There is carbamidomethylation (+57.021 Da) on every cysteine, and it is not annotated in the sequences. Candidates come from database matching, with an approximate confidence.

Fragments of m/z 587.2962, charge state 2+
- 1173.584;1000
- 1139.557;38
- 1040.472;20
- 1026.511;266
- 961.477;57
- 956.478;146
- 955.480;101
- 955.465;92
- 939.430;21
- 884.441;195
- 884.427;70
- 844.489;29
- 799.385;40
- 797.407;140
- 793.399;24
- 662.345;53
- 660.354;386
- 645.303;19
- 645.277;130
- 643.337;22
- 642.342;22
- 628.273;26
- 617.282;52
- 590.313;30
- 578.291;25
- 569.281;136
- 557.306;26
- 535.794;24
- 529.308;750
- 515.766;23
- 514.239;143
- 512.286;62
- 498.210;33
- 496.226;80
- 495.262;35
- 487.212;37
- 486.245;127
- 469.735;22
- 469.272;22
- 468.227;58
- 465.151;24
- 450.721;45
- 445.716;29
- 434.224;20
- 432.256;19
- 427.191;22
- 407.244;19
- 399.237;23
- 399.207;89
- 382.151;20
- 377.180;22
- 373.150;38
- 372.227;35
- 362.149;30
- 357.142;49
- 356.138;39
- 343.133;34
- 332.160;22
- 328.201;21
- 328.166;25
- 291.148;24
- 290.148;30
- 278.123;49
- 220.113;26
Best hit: FAASHMPGSLR (0.99)
Modified residues: none | Cleavages seen: 7 of 10 | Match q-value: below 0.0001 | Taxon: Caulobacter vibrioides
Fragment matches:
- 290.15: b3
- 356.14: int(SHM)
- 373.15: int(MPGS)
- 377.18: b4
- 399.21: y7++
- 432.26: y4
- 469.74: y9-NH3++
- 486.25: a5
- 496.23: b5-H2O
- 512.29: y5-NH3
- 514.24: b5
- 529.31: y5
- 578.29: precursor-H2O++
- 617.28: a6
- 642.34: y6-H2O
- 645.28: b6
- 660.35: y6
- 797.41: y7
- 884.44: y8
- 955.48: y9
- 1026.51: y10
- 1173.58: precursor

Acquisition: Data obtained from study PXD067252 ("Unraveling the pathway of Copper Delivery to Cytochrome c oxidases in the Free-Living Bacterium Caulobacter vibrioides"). Derived from Caulobacter vibrioides NA1000. Recorded for this sample: strain: NA1000; material: whole cells. The digesting enzyme was trypsin. Data acquired on timsTOF Pro.